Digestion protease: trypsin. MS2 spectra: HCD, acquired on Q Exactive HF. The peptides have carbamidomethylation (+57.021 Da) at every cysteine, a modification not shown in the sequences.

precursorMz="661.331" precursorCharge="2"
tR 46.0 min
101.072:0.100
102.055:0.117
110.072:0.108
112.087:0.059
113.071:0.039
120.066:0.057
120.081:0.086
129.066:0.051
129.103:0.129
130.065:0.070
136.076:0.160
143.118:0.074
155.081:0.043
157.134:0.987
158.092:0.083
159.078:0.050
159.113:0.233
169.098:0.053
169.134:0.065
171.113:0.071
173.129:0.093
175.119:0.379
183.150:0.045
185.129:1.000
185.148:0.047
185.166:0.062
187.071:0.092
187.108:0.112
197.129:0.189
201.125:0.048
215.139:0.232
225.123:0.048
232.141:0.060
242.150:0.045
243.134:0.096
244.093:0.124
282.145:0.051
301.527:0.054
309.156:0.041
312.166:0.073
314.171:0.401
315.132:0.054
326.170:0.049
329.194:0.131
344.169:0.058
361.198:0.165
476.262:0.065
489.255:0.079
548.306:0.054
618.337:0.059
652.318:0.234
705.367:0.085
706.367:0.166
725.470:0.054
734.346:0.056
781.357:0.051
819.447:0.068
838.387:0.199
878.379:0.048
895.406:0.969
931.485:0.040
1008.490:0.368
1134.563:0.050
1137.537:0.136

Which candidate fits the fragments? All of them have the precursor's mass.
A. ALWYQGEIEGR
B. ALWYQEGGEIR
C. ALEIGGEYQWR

Answer: C
How many b and y ions does each candidate match? 4 for A, 3 for B and 11 for C.

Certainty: 99%
Peaks accounted for:
mz,ion
101.072,Q immonium
102.055,E immonium
112.087,R-NH3 immonium
136.076,Y immonium
143.118,internal IG-CO
157.134,a2
158.092,y1-NH3
159.078,internal GE-CO
171.113,internal IG
175.119,y1
185.129,b2
187.071,internal GE
215.139,internal LE-CO
225.123,internal LE-H2O
243.134,internal LE
244.093,internal GGE
314.171,b3
344.169,y2-NH3
361.198,y2
489.255,y3
652.318,y4
781.357,y5
838.387,y6
878.379,y7-NH3
895.406,y7
1008.490,y8
1137.537,y9